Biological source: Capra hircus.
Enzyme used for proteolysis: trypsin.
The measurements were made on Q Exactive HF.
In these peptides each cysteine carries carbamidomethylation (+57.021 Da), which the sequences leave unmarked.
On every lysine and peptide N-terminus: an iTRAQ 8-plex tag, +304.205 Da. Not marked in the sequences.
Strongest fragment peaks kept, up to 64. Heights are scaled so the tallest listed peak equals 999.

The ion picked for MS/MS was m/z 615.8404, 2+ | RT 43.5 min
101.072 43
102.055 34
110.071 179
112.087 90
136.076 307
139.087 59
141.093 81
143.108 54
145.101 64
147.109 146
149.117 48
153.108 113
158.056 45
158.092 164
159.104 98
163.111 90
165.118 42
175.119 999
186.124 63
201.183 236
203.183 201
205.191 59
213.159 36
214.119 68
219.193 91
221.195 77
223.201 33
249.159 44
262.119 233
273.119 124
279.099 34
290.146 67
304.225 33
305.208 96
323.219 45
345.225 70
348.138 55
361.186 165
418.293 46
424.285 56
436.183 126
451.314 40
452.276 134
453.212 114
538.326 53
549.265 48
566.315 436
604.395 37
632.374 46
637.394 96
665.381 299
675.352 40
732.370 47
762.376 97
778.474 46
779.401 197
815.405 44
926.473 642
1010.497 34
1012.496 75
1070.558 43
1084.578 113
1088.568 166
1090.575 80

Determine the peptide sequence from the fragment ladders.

Since the precursor at m/z 615.8404 has charge 2+, its neutral mass is 1229.666 Da.

Here is the y series, read from the C-terminus and starting from water plus a proton (19.018):
y1 175.119: +156.101 = R
y2 290.146: +115.027 = D
y3 453.212: +163.066 = Y
y(n) 779.401: +326.189 = a gap, not read here
Going from the last y ion to the whole peptide (MH+): 451.27 = F with the terminal +304.21

b fragments, read from the N-terminus, starting with one proton (1.007):
b1 452.276: +451.269 = F with the terminal +304.21
b2 566.315: +114.039 = N
b3 665.381: +99.066 = V
b4 778.474: +113.093 = L/I
From: last b ion; to: whole peptide (MH+ - H2O); difference: 434.19 = a gap, not read here

The matched peptide reads FNVLYDR and has a calculated mass of 1229.671 Da. These steps cannot tell L from I.

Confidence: very strong, 99%
Fragment ions: 175.119 -> y1 | 290.146 -> y2 | 453.212 -> y3 | 779.401 -> y6 | 452.276 -> b1 | 566.315 -> b2 | 665.381 -> b3 | 778.474 -> b4 | 158.092 -> y1-NH3 | 273.119 -> y2-NH3 | 436.183 -> y3-NH3 | 549.265 -> y4-NH3 | 762.376 -> y6-NH3 | 424.285 -> a1 | 538.326 -> a2 | 637.394 -> a3 | 186.124 -> internal-NV-CO | 213.159 -> internal-VL | 214.119 -> internal-NV | 112.087 -> imm(R-NH3) | 136.076 -> imm(Y)